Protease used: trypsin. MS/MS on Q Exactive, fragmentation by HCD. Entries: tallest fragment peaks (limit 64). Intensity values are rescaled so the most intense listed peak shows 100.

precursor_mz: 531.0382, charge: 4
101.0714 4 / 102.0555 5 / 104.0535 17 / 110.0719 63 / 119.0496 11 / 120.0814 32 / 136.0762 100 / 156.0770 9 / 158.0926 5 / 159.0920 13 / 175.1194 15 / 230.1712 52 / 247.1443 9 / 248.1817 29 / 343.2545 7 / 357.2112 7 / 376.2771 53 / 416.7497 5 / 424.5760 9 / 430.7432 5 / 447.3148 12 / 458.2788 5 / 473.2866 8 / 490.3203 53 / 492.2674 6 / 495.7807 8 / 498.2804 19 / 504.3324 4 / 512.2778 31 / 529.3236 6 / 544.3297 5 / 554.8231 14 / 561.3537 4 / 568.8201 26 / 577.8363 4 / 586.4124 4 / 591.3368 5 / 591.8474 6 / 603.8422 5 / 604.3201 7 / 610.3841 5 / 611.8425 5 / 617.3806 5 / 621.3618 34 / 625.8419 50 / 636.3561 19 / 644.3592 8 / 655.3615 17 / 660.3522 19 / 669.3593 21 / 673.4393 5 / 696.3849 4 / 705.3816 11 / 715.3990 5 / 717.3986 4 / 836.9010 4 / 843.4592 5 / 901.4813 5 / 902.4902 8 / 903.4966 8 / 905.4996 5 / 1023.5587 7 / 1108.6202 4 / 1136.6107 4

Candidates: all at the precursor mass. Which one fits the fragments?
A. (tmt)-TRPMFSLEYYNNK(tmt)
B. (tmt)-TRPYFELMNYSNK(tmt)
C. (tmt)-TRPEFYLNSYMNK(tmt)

C - (tmt)-TRPEFYLNSYMNK(tmt).

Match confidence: 99%
Peak annotations:
ion	m/z
y1 +K(tmt)	376.2771
y2 +N	490.3203
y3 +M	621.3618
b4^2+	357.2112
b5^2+ +F	430.7432
b6 +Y	1023.5587
b6^2+	512.2778
b7^2+ +L	568.8201
b8^2+ +N	625.8419
b9^2+ +S	669.3593
b4-NH3	696.3849
b5-NH3	843.4592
b9-H2O^2+	660.3522
immonium E	102.0555
immonium M	104.0535
immonium F	120.0814
immonium Y	136.0762
tag ion	230.1712